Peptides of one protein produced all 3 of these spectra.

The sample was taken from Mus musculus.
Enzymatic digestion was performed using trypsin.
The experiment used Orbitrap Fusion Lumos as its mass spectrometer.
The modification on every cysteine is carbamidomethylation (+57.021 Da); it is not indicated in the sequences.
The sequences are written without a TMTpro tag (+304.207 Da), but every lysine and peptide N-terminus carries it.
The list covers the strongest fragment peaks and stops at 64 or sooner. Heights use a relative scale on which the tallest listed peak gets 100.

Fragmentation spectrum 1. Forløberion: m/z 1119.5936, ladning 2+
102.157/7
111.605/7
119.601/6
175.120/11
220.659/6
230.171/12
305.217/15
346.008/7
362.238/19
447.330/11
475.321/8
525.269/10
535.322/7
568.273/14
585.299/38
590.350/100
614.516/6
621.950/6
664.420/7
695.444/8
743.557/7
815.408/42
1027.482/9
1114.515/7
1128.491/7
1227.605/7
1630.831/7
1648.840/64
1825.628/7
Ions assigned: [(175.120, "y1 +R"), (585.299, "y5"), (815.408, "y7 +MV"), (1027.482, "y9 +PD"), (1114.515, "y10 +S"), (1227.605, "y11 +L"), (1648.840, "y15"), (362.238, "b1 +G"), (475.321, "b2 +I"), (590.350, "b3 +D"), (568.273, "y5-NH3"), (1630.831, "y15-H2O"), (447.330, "a2"), (535.322, "int(PPQVL)"), (305.217, "tag ion")]
Top hit: GIDPPQVLSPDMVPPSER - 0.99

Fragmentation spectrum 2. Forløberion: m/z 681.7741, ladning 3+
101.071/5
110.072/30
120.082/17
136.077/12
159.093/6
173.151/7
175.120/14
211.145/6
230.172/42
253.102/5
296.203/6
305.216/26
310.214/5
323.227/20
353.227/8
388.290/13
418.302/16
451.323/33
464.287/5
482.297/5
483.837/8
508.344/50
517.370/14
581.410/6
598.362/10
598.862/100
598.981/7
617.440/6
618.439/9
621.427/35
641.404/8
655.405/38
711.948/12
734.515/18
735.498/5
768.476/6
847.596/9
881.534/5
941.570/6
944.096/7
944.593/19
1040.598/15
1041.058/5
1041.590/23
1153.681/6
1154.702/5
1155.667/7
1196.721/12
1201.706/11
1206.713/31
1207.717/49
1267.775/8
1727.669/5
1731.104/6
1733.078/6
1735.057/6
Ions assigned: [(451.323, "y1 +K"), (508.344, "y2 +G"), (621.427, "y3 +L"), (734.515, "y4 +I"), (847.596, "y5 +I"), (1196.721, "b6"), (598.862, "b6++"), (655.405, "b7++ +I"), (711.948, "b8++ +I"), (305.216, "tag ion")]
Top hit: KSGLSDIILGK - 0.99

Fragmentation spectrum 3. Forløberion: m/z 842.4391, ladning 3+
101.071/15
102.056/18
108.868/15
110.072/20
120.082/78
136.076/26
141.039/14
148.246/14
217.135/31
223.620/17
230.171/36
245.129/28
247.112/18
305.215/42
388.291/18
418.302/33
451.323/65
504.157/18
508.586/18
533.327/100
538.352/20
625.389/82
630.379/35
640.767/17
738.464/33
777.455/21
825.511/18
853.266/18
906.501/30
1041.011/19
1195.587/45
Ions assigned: [(451.323, "y1 +K"), (538.352, "y2 +S"), (625.389, "y3 +S"), (738.464, "y4 +I"), (825.511, "y5 +S"), (418.302, "b1 +L"), (533.327, "b2 +D"), (630.379, "b3 +P"), (777.455, "b4 +F"), (906.501, "b5 +E"), (1195.587, "b8 +SSD"), (217.135, "int(PF-CO)"), (245.129, "int(PF)"), (102.056, "E immonium"), (120.082, "F immonium"), (305.215, "tag ion")]
Top hit: LDPFESSDPFSSSSISSK - 0.99

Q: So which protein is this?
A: Epidermal growth factor receptor substrate 15-like 1 (Eps15l1, Q60902).

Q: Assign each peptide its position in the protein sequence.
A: KSGLSDIILGK (45-55), GIDPPQVLSPDMVPPSER (345-362), LDPFESSDPFSSSSISSK (700-717).

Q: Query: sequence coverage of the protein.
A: The peptides cover 47 of the 907 residues, i.e. 5%.